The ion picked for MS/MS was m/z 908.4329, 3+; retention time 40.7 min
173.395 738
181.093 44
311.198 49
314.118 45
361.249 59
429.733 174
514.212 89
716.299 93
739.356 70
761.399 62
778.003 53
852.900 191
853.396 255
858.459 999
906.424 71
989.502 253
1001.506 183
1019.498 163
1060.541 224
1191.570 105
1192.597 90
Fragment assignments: 361.249 y3 | 761.399 y7 | 858.459 y8 | 429.733 y8²⁺ | 989.502 y9 | 1060.541 y10 | 1191.570 y11 | 852.900 y16²⁺ | 906.424 b9 | 1019.498 b10 | 1001.506 b10-H2O | 514.212 int PEGTE | 853.396 y16²⁺+i
ID: TTDVTGSIMLPEGTEMAMPGDN[Deamidated]ITIK, 80%

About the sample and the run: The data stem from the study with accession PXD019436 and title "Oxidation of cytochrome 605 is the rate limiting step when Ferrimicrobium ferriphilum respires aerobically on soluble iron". This sample is of Ferrimicrobium acidiphilum DSM 19497 origin. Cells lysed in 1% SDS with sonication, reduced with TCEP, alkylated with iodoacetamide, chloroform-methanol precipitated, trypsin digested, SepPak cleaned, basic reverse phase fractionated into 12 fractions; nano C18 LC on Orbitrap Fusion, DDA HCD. Protease for the digest: trypsin. Precursors were fragmented using HCD; instrument: Orbitrap Fusion.